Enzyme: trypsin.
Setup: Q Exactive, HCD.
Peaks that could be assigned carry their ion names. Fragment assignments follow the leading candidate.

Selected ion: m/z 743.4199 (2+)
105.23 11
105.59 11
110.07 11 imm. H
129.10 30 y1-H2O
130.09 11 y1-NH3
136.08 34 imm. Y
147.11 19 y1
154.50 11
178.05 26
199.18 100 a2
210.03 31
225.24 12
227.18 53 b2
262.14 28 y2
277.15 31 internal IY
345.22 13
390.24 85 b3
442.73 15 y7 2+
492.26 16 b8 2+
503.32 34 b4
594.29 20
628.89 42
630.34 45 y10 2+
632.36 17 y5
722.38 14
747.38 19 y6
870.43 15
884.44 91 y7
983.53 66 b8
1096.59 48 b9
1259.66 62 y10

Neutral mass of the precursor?
A neutral mass of 1484.825 Da follows from (m/z − 1.00728) × 2.

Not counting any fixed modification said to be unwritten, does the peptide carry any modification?
Modifications to report: none.

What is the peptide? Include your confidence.
IIYLVHDELKDK
Estimated confidence: 0.99

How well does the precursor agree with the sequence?
The error is +0.9 ppm, given a calculated m/z of 743.4192.

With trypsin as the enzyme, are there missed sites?
Count: 1. Location: after K10.